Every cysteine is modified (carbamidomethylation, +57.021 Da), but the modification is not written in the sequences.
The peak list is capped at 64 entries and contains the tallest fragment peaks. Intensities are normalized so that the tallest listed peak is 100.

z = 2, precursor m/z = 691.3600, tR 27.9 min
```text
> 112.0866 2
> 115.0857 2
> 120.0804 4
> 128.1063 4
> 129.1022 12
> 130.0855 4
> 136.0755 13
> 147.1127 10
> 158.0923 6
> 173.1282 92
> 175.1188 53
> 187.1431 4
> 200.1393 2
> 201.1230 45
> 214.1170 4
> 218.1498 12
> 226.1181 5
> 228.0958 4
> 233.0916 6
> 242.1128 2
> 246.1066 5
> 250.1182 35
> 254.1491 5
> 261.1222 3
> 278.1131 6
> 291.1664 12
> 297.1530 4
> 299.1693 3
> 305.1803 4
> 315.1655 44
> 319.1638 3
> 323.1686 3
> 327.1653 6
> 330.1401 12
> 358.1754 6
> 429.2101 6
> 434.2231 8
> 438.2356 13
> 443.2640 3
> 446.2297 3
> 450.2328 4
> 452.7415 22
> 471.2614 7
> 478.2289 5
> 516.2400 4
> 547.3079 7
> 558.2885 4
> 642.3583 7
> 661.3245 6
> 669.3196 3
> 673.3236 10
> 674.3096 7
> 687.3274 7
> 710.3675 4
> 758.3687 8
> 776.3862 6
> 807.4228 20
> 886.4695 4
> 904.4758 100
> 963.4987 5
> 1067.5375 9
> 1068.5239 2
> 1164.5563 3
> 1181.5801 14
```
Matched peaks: 129.10 y(1)-H2O; 130.09 y(1)-NH3; 136.08 imm(Y); 147.11 y(1); 173.13 a(2); 200.14 y(2)-H2O; 201.12 b(2); 214.12 int(VN); 218.15 y(2); 250.12 int(NY-CO); 261.12 int(YP); 278.11 int(NY); 297.15 b(3)-H2O; 315.17 b(3); 358.18 int(YPP); 434.22 y(4); 450.23 a(4); 452.74 y(8)^2; 471.26 int(PPYI); 478.23 b(4); 547.31 y(5); 558.29 int(PPYIS); 710.37 y(6); 807.42 y(7); 886.47 y(8)-H2O; 904.48 y(8); 1067.54 y(9); 1164.56 b(10); 1181.58 y(10)
Shortlist:
- TVNYPPYISEAK: highly likely
Mods: none; Precursor error: +9.3 ppm; Residues the ladder does not order: T1-V2, S9-E10

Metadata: The sample analysed here came from Homo sapiens. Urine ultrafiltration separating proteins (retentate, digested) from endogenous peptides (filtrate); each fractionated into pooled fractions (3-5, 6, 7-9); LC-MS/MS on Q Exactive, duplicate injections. Fragmentation method: HCD.